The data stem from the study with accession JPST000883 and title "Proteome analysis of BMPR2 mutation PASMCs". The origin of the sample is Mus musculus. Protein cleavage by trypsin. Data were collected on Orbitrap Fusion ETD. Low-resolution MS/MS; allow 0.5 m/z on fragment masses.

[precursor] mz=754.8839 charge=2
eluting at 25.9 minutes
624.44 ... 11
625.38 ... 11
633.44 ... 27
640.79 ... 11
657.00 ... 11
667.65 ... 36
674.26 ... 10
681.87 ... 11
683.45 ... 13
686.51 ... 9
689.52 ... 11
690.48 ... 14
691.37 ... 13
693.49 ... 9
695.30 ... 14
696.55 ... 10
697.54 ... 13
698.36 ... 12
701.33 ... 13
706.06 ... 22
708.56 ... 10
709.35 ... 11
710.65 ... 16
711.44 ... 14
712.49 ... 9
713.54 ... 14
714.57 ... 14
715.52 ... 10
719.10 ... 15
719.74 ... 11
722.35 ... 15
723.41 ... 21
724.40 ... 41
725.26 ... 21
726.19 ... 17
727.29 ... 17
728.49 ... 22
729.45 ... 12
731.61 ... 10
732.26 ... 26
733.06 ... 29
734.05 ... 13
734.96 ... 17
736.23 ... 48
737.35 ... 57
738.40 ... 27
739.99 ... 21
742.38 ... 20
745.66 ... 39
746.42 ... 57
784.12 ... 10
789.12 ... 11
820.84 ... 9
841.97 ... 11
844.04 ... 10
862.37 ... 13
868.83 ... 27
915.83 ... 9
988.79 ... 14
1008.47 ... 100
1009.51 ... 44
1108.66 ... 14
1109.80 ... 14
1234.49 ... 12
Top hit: NEEKPVQMMFKK
Assignment confidence: very likely
Molecular formula: C66H109N17O19S2
Calculated mass: 1507.7527 Da
Precursor error: +0.4 ppm
Explained intensity: 16%
Measured neutral mass: 1507.753 Da
Order not shown by the fragments: N1-K4, P5-F10
Fragment ions: 745.66: prec-H2O++ | 1008.47: y8 | 1009.51: y8 iso1 | 1234.49: b10